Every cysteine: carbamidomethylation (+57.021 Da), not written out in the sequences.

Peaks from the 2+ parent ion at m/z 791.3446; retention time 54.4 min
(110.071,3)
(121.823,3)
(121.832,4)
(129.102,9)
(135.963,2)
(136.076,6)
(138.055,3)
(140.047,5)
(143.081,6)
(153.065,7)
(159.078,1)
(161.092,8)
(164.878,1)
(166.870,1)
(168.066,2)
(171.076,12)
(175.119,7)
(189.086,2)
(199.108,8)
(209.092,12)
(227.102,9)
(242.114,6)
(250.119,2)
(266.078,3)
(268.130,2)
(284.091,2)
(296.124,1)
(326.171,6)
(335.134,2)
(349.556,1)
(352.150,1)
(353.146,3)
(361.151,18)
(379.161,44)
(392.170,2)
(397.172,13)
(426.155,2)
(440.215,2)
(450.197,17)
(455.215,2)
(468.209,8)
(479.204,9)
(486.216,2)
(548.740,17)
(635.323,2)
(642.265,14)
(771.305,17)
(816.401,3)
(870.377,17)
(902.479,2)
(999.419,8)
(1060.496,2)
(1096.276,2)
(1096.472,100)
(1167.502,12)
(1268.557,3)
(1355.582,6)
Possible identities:
* EPSTAPEVEYSCGR 99%
Modifications: only the fixed ones | Chemical formula: C65H100N18O26S | Theoretical neutral mass: 1580.6777 Da | Precursor error: -1.9 ppm | Matched intensity: 65% | Cleavages seen: 11 of 13 | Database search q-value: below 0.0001 | Measured neutral mass: 1580.675 Da
Peak identities: 136.076 immonium Y, 161.092 internal ST-CO, 171.076 internal ST-H2O, 175.119 y1, 189.086 internal ST, 199.108 a2, 209.092 b2-H2O, 227.102 b2, 296.124 b3-H2O, 326.171 internal PEV, 392.170 y3, 397.172 b4-H2O, 455.215 internal PEVE, 468.209 b5-H2O, 479.204 y4, 486.216 b5, 548.740 y9^2, 642.265 y5, 771.305 y6, 870.377 y7, 999.419 y8, 1096.472 y9, 1167.502 y10, 1268.557 y11, 1355.582 y12

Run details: In terms of species, the sample is from Nematostella vectensis. The digestion used trypsin. Fragmentation by HCD; spectra measured on Q Exactive.